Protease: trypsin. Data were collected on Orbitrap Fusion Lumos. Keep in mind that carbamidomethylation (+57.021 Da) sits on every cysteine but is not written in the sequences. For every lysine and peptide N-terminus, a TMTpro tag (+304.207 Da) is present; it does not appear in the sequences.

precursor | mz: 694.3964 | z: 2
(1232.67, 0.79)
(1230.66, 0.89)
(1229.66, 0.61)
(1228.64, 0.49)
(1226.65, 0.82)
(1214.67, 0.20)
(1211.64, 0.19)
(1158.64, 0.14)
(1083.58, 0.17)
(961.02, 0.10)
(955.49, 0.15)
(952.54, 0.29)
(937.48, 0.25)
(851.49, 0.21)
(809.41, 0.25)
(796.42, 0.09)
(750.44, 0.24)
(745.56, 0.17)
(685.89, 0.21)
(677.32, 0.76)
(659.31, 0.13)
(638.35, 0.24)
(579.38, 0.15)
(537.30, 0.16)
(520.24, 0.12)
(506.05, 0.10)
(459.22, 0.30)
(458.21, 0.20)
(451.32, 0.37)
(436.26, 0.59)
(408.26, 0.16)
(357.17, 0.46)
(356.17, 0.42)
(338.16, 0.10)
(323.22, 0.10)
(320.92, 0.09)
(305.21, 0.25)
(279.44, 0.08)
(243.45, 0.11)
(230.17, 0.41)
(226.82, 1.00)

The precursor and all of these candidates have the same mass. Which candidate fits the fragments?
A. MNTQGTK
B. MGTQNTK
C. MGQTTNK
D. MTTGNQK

Candidate D. Matched b and y ions per candidate: 4 for A, 4 for B, 4 for C and 10 for D.

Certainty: near certain
Peaks accounted for: {"y1": 451.32, "y2": 579.38, "y4": 750.44, "y5": 851.49, "y6": 952.54, "b1": 436.26, "b2": 537.30, "b3": 638.35, "b5": 809.41, "b6": 937.48, "a1": 408.26, "precursor-NH3^2": 685.89, "tag ion": 305.21}